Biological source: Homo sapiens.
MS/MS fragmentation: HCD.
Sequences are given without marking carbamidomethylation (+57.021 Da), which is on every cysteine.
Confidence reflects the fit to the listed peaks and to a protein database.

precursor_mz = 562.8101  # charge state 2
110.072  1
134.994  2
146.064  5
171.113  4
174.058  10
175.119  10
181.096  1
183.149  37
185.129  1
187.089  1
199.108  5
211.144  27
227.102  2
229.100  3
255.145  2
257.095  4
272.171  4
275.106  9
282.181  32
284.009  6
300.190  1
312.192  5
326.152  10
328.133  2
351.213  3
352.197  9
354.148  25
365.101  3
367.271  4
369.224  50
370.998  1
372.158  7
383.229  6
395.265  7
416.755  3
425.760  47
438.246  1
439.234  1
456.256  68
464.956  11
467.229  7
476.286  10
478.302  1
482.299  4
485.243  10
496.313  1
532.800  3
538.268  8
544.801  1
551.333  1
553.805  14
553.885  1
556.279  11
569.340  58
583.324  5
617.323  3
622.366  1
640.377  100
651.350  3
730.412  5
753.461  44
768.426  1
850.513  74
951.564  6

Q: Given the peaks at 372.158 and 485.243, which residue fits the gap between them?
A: The peaks are 113.085 apart, matching leucine or isoleucine (L/I) with residue mass 113.084.

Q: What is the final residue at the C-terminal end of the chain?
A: R, that is, arginine.

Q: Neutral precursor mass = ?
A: 1123.606 Da, the result of (m/z minus 1.00728) times 2.

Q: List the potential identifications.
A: [Acetyl]-MTPLALSPPR, probability 99%

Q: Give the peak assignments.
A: 146.064 is a1+, 171.113 is internal-TP-CO, 174.058 is b1+, 175.119 is y1+, 181.096 is internal-TP-H2O, 183.149 is internal-PL-CO, 185.129 is internal-LA, 199.108 is internal-TP, 211.144 is internal-PL, 255.145 is y2-NH3+, 257.095 is b2-H2O+, 272.171 is y2+, 275.106 is b2+, 282.181 is internal-PLA, 312.192 is internal-TPL, 351.213 is y3-H2O+, 352.197 is y3-NH3+, 354.148 is b3-H2O+, 369.224 is y3+, 372.158 is b3+, 383.229 is internal-TPLA, 395.265 is internal-PLAL, 416.755 is y8-H2O++, 425.760 is y8++, 438.246 is y4-H2O+, 439.234 is y4-NH3+, 456.256 is y4+, 467.229 is b4-H2O+, 476.286 is y9++, 482.299 is internal-PLALS, 485.243 is b4+, 538.268 is b5-H2O+, 551.333 is y5-H2O+, 553.805 is p-H2O++, 556.279 is b5+, 569.340 is y5+, 622.366 is y6-H2O+, 640.377 is y6+, 651.350 is b6-H2O+, 753.461 is y7+, 850.513 is y8+, 951.564 is y9+

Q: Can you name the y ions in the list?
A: y1, y2, y3, y4, y5, y6, y7, y8 and y9.